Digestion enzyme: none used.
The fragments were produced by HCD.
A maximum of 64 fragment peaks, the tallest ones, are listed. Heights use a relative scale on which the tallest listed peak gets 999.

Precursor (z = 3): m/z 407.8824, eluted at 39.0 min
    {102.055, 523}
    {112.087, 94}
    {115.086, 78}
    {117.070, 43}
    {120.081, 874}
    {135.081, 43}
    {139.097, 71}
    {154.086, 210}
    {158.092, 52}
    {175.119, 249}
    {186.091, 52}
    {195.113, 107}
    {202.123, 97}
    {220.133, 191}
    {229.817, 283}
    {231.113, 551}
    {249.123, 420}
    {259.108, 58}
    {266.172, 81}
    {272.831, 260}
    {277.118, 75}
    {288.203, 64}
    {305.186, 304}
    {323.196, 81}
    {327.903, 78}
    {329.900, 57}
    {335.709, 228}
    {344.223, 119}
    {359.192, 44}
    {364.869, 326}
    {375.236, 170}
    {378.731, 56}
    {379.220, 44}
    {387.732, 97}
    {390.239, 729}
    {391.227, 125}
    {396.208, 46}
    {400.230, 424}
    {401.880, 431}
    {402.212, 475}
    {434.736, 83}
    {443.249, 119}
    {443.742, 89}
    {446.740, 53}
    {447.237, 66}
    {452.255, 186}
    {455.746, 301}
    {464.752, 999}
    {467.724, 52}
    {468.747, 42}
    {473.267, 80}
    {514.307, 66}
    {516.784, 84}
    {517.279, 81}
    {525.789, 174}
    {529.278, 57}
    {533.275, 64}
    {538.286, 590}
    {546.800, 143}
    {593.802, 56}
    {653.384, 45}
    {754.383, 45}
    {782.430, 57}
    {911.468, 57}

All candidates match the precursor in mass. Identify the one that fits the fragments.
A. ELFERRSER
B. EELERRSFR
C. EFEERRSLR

C

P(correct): 0.99
Assigned peaks: a1 102.055; immonium R-NH3 112.087; immonium F 120.081; y1-NH3 158.092; y1 175.119; a2 249.123; b2-H2O 259.108; y4++ 266.172; y6+++ 272.831; b2 277.118; y2 288.203; y5-NH3++ 335.709; y5++ 344.223; y8+++ 364.869; y3 375.236; y6-NH3++ 400.230; p-H2O+++ 401.880; p-NH3+++ 402.212; y7-NH3++ 464.752; b7++ 467.724; y7++ 473.267; y4-NH3 514.307; y8-NH3++ 538.286; y8++ 546.800